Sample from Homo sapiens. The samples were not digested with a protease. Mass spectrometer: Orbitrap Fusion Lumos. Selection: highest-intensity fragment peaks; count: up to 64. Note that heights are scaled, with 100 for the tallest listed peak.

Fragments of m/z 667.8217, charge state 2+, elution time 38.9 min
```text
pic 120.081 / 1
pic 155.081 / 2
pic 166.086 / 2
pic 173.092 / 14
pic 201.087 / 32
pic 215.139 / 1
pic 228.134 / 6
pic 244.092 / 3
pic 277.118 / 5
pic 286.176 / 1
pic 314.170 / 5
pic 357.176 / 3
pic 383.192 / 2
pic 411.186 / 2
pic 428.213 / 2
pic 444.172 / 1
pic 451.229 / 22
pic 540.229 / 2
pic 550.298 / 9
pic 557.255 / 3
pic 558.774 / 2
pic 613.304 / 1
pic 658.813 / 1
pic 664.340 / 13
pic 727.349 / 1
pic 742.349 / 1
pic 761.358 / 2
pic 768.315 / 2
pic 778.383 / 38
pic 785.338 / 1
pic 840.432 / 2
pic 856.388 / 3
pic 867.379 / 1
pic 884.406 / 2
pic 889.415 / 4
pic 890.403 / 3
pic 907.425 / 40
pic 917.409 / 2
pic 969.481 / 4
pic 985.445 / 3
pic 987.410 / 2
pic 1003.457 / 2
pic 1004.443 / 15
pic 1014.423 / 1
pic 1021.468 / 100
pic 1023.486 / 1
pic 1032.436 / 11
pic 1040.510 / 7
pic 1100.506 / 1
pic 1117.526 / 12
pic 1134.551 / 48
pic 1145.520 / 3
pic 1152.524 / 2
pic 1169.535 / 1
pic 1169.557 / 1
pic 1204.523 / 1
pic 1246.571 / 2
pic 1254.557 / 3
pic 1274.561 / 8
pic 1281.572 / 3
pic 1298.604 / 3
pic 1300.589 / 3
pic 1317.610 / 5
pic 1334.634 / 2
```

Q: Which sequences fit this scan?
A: AEINENNVREF
How sure: confident

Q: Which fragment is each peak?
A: imm. F 120.08 | y1 166.09 | a2 173.09 | b2 201.09 | internal-IN 228.13 | internal-NE 244.09 | y2-H2O 277.12 | a3 286.18 | b3 314.17 | internal-EIN 357.18 | b4-NH3 411.19 | b4 428.21 | y3 451.23 | b5-NH3 540.23 | y4 550.30 | b5 557.26 | y9-H2O++ 558.77 | prec-H2O++ 658.81 | y5 664.34 | y6-NH3 761.36 | b7-NH3 768.32 | y6 778.38 | b7 785.34 | b8-NH3 867.38 | b8 884.41 | y7-H2O 889.42 | y7-NH3 890.40 | y7 907.43 | y8-H2O 1003.46 | y8-NH3 1004.44 | y8 1021.47 | b9-NH3 1023.49 | b9 1040.51 | y9-NH3 1117.53 | y9 1134.55 | b10-NH3 1152.52 | b10 1169.56 | y10-NH3 1246.57 | prec 1334.63